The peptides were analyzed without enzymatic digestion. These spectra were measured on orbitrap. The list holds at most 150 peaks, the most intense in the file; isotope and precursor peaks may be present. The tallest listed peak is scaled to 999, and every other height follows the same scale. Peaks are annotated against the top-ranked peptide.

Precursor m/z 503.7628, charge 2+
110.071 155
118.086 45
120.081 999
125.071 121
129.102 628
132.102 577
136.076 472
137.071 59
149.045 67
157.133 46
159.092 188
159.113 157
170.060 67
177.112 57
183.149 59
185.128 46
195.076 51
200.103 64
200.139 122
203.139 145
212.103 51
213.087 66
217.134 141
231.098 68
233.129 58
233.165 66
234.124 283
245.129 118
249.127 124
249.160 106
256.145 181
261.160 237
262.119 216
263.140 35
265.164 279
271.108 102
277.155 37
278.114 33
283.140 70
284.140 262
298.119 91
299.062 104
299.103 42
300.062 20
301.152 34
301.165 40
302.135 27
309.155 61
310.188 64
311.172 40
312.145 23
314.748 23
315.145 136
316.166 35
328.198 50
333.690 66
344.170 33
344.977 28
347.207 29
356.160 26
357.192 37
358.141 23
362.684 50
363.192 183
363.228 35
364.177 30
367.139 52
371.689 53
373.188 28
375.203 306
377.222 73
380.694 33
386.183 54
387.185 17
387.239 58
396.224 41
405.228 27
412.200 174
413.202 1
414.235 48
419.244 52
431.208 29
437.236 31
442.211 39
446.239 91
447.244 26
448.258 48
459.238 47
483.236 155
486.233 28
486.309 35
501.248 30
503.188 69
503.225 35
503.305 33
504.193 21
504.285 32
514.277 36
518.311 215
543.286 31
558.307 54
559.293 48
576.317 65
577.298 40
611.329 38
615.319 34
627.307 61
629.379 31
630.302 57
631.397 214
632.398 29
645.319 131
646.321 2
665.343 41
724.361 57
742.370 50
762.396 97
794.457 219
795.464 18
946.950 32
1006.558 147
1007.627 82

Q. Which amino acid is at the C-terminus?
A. That is valine (V).

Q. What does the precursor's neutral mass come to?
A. 1005.511 Da, calculated as (m/z − 1.00728) × 2.

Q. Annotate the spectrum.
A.
| m/z | ion |
|---|---|
| 118.086 | y1 |
| 249.127 | y2 |
| 377.222 | y3 |
| 448.258 | y4 |
| 576.317 | y5 |
| 762.396 | y6 |
| 245.129 | b2 |
| 431.208 | b3 |
| 630.302 | b5 |
| 559.293 | y5-NH3 |
| 373.188 | y6-NH3++ |
| 217.134 | a2 |
| 120.081 | Imm-F |
| 159.092 | Imm-W |

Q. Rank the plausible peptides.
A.
1) FPWQAKMV | 99%
Likely also present: NPYIVRMI (2+, m/z 503.28): y1 132.102, b2 212.103, y3 419.244, y4 518.311, y5 631.397, y6 794.457